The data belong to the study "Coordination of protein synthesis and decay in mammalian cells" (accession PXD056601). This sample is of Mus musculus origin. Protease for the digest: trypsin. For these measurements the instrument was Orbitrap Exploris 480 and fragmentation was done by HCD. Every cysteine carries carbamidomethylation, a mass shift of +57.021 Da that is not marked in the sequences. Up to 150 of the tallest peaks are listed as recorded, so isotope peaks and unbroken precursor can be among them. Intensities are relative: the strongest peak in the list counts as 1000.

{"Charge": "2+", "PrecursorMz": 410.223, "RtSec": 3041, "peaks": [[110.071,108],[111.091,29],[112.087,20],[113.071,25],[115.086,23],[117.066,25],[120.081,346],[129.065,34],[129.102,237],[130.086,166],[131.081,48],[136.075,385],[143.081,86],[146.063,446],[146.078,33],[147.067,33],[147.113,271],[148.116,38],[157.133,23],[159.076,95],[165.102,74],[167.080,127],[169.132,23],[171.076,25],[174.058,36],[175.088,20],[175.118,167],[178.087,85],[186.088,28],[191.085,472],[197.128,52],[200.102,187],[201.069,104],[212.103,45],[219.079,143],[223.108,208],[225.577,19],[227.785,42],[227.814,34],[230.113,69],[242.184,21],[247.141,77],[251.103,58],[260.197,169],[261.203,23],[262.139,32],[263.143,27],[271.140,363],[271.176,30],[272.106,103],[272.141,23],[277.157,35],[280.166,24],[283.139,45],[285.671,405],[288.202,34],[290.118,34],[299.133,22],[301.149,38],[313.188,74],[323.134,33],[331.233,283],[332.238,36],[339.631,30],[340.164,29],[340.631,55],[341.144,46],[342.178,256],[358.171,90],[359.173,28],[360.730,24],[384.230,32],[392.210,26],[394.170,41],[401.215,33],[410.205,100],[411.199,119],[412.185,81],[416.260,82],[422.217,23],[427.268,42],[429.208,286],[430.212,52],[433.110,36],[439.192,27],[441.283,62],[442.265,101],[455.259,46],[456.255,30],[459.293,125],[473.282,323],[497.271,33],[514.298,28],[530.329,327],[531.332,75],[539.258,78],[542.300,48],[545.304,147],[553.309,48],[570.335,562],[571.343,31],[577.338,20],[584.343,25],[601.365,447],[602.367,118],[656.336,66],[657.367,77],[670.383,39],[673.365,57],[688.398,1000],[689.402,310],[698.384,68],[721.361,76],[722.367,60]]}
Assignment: MSAAQALK, 99%
Elemental formula: C34H62N10O11S; Monoisotopic mass: 818.4320 Da; Organism: Mus musculus; Order not fixed by the main ion series: none
Labelled peaks:
* 129.102 = y1-H2O
* 130.086 = y1-NH3
* 147.113 = y1
* 148.116 = y1 iso1
* 191.085 = a2
* 201.069 = b2-H2O
* 212.103 = int(SAA-H2O)
* 219.079 = b2
* 230.113 = int(SAA)
* 242.184 = y2-H2O
* 260.197 = y2
* 261.203 = y2 iso1
* 271.140 = int(AAQ)
* 272.106 = b3-H2O
* 272.141 = int(AAQ) iso1
* 290.118 = b3
* 313.188 = int(QAL)
* 331.233 = y3
* 332.238 = y3 iso1
* 342.178 = int(AAQA)
* 358.171 = int(SAAQ)
* 359.173 = int(SAAQ) iso1
* 401.215 = prec-H2O(2+)
* 441.283 = y4-H2O
* 442.265 = y4-NH3
* 459.293 = y4
* 530.329 = y5
* 531.332 = y5 iso1
* 584.343 = y6-NH3
* 601.365 = y6
* 602.367 = y6 iso1
* 670.383 = y7-H2O
* 688.398 = y7
* 689.402 = y7 iso1